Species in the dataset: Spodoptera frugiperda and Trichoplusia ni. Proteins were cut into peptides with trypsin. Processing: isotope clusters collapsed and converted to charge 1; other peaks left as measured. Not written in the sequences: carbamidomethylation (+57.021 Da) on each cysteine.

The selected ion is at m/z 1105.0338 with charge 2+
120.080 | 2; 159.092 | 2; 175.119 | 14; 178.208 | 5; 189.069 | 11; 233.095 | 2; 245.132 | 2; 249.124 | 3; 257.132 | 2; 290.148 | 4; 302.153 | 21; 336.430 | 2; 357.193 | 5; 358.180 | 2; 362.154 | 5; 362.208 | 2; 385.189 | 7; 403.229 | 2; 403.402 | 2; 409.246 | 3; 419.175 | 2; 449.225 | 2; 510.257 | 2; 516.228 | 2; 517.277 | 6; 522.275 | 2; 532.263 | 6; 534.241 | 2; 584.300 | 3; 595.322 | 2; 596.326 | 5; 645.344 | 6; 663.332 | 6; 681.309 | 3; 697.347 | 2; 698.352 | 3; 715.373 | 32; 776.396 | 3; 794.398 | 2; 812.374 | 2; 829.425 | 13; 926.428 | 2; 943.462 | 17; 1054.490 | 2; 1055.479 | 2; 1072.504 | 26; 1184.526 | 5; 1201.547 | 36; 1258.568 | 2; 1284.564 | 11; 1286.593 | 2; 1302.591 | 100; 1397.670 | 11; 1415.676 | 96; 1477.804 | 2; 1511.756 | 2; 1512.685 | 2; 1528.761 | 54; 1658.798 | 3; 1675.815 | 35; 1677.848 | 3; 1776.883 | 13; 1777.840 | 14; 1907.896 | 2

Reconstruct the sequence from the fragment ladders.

Since the precursor at m/z 1105.0338 has charge 2+, its neutral mass is 2208.053 Da.

The y ions, taken from the C-terminus, build up from water plus a proton (19.018):
y1 175.119: +156.101 = R
y2 290.148: +115.029 = D
y3 403.229: +113.081 = L/I
y4 517.277: +114.048 = N
y6 715.373: +198.096 = a gap that may be P + T (this step gives no order)
y7 829.425: +114.052 = N
y8 943.462: +114.037 = N
y9 1072.504: +129.042 = E
y10 1201.547: +129.043 = E
y11 1302.591: +101.044 = T
y12 1415.676: +113.085 = L/I
y13 1528.761: +113.085 = L/I
y14 1675.815: +147.054 = F
y16 1907.896: +232.081 = a gap that may be M + T (this step gives no order)
Remainder from the last y ion to MH+: 301.16 = residues left unassigned

With a proton (1.007) as the starting point, the b ladder from the N-terminus reads:
b2 189.069: +188.062 = a gap that may be G + M, or S + T (this step gives no order)
b3 302.153: +113.084 = L/I
b5 534.241: +232.088 = a gap that may be M + T (this step gives no order)
b6 681.309: +147.068 = F
b7 794.398: +113.089 = L/I

So far the sequence reads (188.062 Da)L(232.088 Da)FLLTEENN(198.096 Da)NLDR, with masses in place of the unread parts. L = Leu or Ile.

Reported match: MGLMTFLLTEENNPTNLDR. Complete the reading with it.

The gap of 188.062 is MG, calculated 188.062.
The gap of 232.088 is MT, calculated 232.088.
The gap of 198.096 is PT, calculated 198.100.
The whole peptide comes to 2208.055 Da, against 2208.053 measured.

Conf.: 99%
Fragment annotation: y1 = 175.119; y2 = 290.148; y3 = 403.229; y4 = 517.277; y6 = 715.373; y7 = 829.425; y8 = 943.462; y9 = 1072.504; y10 = 1201.547; y11 = 1302.591; y12 = 1415.676; y13 = 1528.761; y14 = 1675.815; y15 = 1776.883; y16 = 1907.896; b2 = 189.069; b3 = 302.153; b5 = 534.241; b6 = 681.309; b7 = 794.398; y6-NH3 = 698.352; y8-NH3 = 926.428; y9-H2O = 1054.490; y9-NH3 = 1055.479; y10-NH3 = 1184.526; y11-H2O = 1284.564; y12-H2O = 1397.670; y13-NH3 = 1511.756; y14-NH3 = 1658.798; b5-H2O = 516.228; b7-H2O = 776.396; MT internal = 233.095; LM internal = 245.132; TF internal = 249.124; TFL internal = 362.208; immonium F = 120.080